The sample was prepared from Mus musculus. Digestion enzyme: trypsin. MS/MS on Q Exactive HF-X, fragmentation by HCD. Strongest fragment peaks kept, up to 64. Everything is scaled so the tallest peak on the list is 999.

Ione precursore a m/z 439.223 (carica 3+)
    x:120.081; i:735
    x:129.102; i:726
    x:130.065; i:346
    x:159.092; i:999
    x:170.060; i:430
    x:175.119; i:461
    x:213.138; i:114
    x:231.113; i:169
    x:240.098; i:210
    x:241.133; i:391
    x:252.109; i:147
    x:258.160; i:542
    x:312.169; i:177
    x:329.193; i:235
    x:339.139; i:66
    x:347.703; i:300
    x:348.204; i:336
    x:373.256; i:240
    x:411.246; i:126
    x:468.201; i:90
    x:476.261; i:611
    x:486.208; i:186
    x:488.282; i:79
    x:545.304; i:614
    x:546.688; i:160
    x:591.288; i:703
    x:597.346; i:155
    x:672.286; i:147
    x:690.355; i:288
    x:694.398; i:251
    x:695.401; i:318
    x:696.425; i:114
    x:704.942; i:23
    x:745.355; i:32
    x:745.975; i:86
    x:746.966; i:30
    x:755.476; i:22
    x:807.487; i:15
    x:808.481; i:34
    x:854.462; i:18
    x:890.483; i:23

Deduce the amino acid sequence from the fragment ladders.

For precursor m/z 439.223 and charge 3+: neutral mass 1314.647 Da.

Reading from the C-terminal end, the y series starts at water plus a proton (19.018):
y1 175.119: +156.101 = R
y3 373.256: +198.137 = tentatively V + V
y4 488.282: +115.026 = D
y5 545.304: +57.022 = G
The last y ion falls 770.35 short of MH+, which corresponds to unidentified residues

The b ions, taken from the N-terminus, build up from a proton (1.007):
b2 252.109: +251.102 = possibly H + N (order not shown)
b3 339.139: +87.030 = S
b4 486.208: +147.069 = F
b5 672.286: +186.078 = W

Given the precursor mass, the b ion at 672.286 and the y ion at 545.304 break bonds that are 99.07 apart: V

Partial sequence: {251.102}SFWVGD{198.137}R.

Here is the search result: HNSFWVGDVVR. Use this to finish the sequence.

HN weighs 251.102, for the gap of 251.102.
VV weighs 198.137, for the gap of 198.137.
Peptide mass: 1314.647 Da (calculated).

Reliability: 0.99
Identified fragments: 120.08 Imm-F | 159.09 Imm-W | 175.12 y1 | 252.11 b2 | 339.14 b3 | 373.26 y3 | 468.20 b4-H2O | 486.21 b4 | 488.28 y4 | 545.30 y5 | 672.29 b5